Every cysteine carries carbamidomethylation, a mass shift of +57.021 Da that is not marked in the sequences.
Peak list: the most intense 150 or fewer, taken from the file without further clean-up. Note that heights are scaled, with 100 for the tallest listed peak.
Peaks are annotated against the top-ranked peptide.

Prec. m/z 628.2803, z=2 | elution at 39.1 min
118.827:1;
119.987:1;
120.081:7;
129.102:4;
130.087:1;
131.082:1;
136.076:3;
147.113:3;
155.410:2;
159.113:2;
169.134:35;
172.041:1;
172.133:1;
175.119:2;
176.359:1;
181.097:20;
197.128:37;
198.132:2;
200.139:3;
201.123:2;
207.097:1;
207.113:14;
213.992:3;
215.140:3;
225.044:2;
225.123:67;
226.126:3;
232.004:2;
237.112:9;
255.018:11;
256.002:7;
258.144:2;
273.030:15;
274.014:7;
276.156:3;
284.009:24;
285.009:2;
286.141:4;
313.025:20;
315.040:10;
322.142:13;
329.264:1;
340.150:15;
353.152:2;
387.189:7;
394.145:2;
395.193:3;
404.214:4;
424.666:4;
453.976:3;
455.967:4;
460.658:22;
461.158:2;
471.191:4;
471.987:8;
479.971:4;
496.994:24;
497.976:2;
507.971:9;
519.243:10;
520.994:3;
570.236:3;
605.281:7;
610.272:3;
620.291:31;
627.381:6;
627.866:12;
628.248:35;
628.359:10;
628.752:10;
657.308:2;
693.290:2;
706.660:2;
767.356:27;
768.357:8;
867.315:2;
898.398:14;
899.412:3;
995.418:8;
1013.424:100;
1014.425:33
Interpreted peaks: 1013.424 = y8; 225.123 = b2-H2O; 1014.425 = y8 isotope; 620.291 = y5; 767.356 = y6; 340.150 = b3-H2O; 898.398 = y7; 519.243 = y4; 768.357 = y6 isotope; 995.418 = y8-H2O; 387.189 = y3-NH3; 120.081 = immonium F; 129.102 = y1-H2O; 404.214 = y3; 471.191 = b4-H2O; 147.113 = y1; 226.126 = b2-H2O isotope; 215.140 = a2; 276.156 = y2; 258.144 = y2-H2O; 394.145 = internal DMF; 130.087 = y1-NH3
Rank 1: [Acetyl]-VTDMFTDQEK
Estimated probability: 0.99
Formula: C53H82N12O21S
Calculated monoisotopic mass: 1254.5438 Da
Precursor mass error: +1.8 ppm
Matched intensity: 44%
Cleavages seen: 8 of 9
Source protein: Coiled-coil domain-containing protein 90B, mitochondrial (CCDC90B, Q9GZT6)
Location: 177-186
Measured neutral mass: 1254.546 Da

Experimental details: In terms of species, the sample is from Homo sapiens. The peptides come from proteins digested with trypsin. Which fragmentation method? HCD.